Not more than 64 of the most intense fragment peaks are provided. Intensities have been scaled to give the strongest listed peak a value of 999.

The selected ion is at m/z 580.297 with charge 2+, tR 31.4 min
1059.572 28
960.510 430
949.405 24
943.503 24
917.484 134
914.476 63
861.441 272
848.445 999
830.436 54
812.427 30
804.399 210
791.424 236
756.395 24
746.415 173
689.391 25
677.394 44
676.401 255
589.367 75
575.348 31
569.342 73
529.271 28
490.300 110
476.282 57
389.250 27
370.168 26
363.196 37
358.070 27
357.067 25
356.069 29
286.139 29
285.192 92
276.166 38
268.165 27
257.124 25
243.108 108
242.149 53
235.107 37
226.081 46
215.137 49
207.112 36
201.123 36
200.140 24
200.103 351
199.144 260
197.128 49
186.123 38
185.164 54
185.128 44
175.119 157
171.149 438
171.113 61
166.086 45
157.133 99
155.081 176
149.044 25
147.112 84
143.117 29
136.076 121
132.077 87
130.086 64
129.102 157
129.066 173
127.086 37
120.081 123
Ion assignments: 175.119 [y1], 529.271 [y5], 804.399 [y8], 917.484 [y9], 243.108 [b2], 370.168 [y3-NH3], 226.081 [b2-NH3], 120.081 [imm F]
ID: NQIGAFAAPDR
Reliability: 0.90
Competing matches: nothing close
Mods: none
Elemental formula: C50H78N16O16
Neutral mass: 1158.579 Da
Order not fixed by the main ion series: N1-Q2, G4-F6, A7-D10
Further peaks fit a co-eluting peptide: VVVDGNVITSR, 2+, precursor 579.83. Ions: 199.144 [b2], 363.196 [y3], 476.282 [y4], 575.348 [y5], 689.391 [y6], 746.415 [y7], 861.441 [y8], 960.510 [y9], 1059.572 [y10]

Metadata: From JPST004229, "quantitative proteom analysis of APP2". This one is from Arabidopsis thaliana. Proteolysis was carried out with trypsin. Tandem mass spectra were obtained on Orbitrap Exploris 480 by means of HCD fragmentation.